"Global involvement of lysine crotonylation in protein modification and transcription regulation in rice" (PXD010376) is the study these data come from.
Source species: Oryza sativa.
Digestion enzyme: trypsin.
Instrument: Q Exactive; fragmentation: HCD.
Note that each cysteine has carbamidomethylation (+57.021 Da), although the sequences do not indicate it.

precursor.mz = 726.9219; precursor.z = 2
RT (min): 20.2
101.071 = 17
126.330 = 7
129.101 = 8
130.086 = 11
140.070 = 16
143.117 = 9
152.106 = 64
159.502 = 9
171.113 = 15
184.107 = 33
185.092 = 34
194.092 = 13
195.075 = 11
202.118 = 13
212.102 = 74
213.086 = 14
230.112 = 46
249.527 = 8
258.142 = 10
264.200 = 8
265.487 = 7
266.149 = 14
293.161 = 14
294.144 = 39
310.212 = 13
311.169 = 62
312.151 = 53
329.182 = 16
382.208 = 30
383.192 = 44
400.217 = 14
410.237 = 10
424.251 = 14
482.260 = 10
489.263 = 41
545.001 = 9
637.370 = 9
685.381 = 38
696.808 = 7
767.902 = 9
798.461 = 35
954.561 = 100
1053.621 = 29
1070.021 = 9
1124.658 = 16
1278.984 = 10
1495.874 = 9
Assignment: QTVAVGVIK(cr)NVEK
Estimated probability: 0.99
Alternatives: none in contention
PTMs: crotonylation on K9
Theoretical neutral mass: 1451.8348 Da
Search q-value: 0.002
Observed mass: 1451.829 Da
Stretches of unproven order: Q1-T2, G6-V7, N10-K13
Peaks accounted for: [(101.071, "a1"), (129.101, "y1-H2O"), (130.086, "y1-NH3"), (143.117, "int(VA-CO)"), (171.113, "int(VA)"), (202.118, "a2"), (212.102, "b2-H2O"), (213.086, "b2-NH3"), (230.112, "b2"), (258.142, "y2-H2O"), (310.212, "int(IK(cr))"), (311.169, "b3-H2O"), (312.151, "b3-NH3"), (329.182, "b3"), (382.208, "b4-H2O"), (383.192, "b4-NH3"), (400.217, "b4"), (410.237, "int(K(cr)NV)"), (424.251, "int(IK(cr)N)"), (482.260, "b5-NH3"), (489.263, "y4"), (637.370, "b7-H2O"), (685.381, "y5"), (798.461, "y6"), (954.561, "y8"), (1053.621, "y9"), (1124.658, "y10")]